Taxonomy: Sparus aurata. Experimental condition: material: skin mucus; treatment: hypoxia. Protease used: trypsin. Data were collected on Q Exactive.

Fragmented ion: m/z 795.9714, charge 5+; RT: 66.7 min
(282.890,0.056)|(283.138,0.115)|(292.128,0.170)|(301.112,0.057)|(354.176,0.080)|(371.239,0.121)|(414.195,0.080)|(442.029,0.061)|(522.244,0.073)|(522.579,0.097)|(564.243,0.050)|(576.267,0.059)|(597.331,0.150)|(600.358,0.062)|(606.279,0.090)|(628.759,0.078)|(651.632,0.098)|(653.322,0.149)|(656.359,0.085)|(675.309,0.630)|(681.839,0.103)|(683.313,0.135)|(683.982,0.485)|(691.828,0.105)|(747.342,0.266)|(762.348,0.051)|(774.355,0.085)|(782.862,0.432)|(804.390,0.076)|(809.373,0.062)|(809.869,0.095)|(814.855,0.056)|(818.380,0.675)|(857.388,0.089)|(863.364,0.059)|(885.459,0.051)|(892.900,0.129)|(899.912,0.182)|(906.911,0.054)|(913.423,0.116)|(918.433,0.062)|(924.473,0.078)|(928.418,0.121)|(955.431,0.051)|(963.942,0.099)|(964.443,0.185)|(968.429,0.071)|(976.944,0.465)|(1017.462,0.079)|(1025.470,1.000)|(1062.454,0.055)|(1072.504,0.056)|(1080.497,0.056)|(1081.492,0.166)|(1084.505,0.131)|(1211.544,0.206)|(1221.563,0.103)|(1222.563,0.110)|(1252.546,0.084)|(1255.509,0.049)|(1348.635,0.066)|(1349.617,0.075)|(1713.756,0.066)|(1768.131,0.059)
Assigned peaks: y3 371.239, y5 597.331, y8 924.473, y9 1084.505, y10 1221.563, y14 1713.756, y14^2 857.388, y15^2 892.900, y16^2 928.418, y17^2 976.944, y17^3 651.632, y18^2 1025.470, y18^3 683.982, b4 301.112, b5 414.195, b9 913.423, b12 1211.544, b12^2 606.279, b14^2 683.313, b15^2 747.342, b16^2 782.862, b16^3 522.244, b17^2 818.380, b18^2 899.912, b19^2 963.942, b20^3 675.309, y17-17^2 968.429, b16-17^2 774.355, b17-18^2 809.373, b17-17^2 809.869, b19-17^2 955.431, internal-PGQ 283.138, internal-YQ 292.128, internal-PGQA 354.176, b16^3 13C 522.579, b19^2 13C 964.443, y10 13C 1222.563
Top hit: GGGEIPHHQPSNPGQAAYQPPAASQNYHC[Carbamidomethyl]EPTPEPVR
Chance of being right: 0.99
Elemental formula: C171H251N53O56S
Intensity explained: 79%
Bond coverage: 19 of 36
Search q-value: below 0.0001
Protein match: LIM and SH3 domain protein 1 (LASP1, A0A671W8L0)
Organism: Sparus aurata
Precursor neutral mass: 3974.821 Da
Order taken from the database: G1-E4, P6-Q9, P10-N12, P13-G14, S24-Y27, E30-T32, P33-E34, P35-R37